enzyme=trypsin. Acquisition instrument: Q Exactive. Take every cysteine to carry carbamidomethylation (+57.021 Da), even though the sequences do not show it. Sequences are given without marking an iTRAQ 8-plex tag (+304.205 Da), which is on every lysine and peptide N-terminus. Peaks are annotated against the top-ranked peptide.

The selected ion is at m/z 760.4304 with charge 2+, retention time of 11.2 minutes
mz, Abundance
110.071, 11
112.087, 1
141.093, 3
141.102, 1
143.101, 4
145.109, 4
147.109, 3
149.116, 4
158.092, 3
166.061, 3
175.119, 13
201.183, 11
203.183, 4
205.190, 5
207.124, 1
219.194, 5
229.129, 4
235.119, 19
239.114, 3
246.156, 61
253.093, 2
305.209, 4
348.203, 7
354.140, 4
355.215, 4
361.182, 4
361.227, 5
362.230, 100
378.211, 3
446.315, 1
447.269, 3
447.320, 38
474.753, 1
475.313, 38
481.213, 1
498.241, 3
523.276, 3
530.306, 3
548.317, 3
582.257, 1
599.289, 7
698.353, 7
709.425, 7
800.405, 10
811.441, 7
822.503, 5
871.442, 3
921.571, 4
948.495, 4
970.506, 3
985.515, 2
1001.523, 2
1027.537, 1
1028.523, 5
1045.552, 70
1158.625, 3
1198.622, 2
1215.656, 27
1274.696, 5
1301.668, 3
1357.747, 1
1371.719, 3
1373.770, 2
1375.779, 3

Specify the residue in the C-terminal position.
Arginine [R].

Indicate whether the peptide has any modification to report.
None.

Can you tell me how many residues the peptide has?
11 amino acid residues.

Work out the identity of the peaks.
175.12 (y1); 246.16 (y2); 361.18 (y3); 498.24 (y4); 599.29 (y5); 698.35 (y6); 811.44 (y7); 948.50 (y8); 474.75 (y8^2); 1045.55 (y9); 523.28 (y9^2); 1158.63 (y10); 362.23 (b1); 475.31 (b2); 709.43 (b4); 822.50 (b5); 921.57 (b6); 1274.70 (b9); 158.09 (y1-17); 229.13 (y2-17); 481.21 (y4-17); 582.26 (y5-17); 1027.54 (y9-18); 1028.52 (y9-17); 447.32 (a2); 207.12 (int PH-28); 235.12 (int PH); 239.11 (int TH); 253.09 (int HD); 348.20 (int IPH); 354.14 (int THD); 447.27 (int PHLV); 548.32 (int PHLVT); 110.07 (immonium H); 112.09 (immonium R-17); 305.21 (tag ion)

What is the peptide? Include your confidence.
GIPHLVTHDAR (0.99)